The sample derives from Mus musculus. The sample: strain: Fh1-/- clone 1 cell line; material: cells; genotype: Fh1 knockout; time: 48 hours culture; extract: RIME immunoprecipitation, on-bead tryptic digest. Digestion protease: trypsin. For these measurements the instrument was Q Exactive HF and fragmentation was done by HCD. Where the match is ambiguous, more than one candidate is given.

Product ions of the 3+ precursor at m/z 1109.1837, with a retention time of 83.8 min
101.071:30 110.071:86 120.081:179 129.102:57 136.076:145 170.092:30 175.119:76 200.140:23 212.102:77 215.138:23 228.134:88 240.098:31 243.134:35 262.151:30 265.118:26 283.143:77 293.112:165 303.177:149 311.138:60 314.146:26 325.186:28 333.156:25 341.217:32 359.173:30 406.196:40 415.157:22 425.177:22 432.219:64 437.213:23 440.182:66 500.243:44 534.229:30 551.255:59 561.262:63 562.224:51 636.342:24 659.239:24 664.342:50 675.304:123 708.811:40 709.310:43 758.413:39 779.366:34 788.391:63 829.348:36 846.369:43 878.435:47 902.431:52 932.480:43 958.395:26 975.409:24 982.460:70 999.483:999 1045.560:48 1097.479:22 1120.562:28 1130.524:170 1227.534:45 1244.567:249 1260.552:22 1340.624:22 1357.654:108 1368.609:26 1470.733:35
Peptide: ADNNFNK[Acetyl]EQQNAFYEILNMPNLNEEQR, highly likely, 90%
PTMs: acetylation on K7 | Chemical formula: C142H213N41O50S | Calculated monoisotopic mass: 3324.5106 Da | Precursor error: +5.6 ppm | Bond coverage: 17 of 26 | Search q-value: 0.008 | From protein: Immunoglobulin G-binding protein A (spa, P38507) | Residues: 154-180 | Taxon: Staphylococcus aureus | Measured neutral mass: 3324.529 Da | Residues whose order the peaks leave open: A1-N4, N6-K7, Q9-A12, F13-E15
Fragment matches:
101.071 imm Q
120.081 imm F
136.076 imm Y
175.119 y1
200.140 internal-LN-CO
212.102 internal-PN
215.138 internal-EI-CO
228.134 internal-LN
243.134 internal-EI
265.118 internal-YE-CO
283.143 internal-FY-CO
293.112 internal-YE
303.177 y2
311.138 internal-FY
314.146 internal-QNA
325.186 internal-PNL
333.156 internal-NAF
341.217 internal-ILN
359.173 internal-LNM
406.196 internal-YEI
415.157 b4
432.219 y3
440.182 internal-FYE
500.243 y8++
534.229 a5
561.262 y4
562.224 b5
659.239 b6-NH3
675.304 y5
708.811 b12++
709.310 b12++ iso1
788.391 y6
829.348 b7-NH3
846.369 b7
902.431 y7
958.395 b8-NH3
975.409 b8
982.460 y8-NH3
999.483 y8
1130.524 y9
1227.534 y10-NH3
1244.567 y10
1340.624 y11-NH3
1357.654 y11
1470.733 y12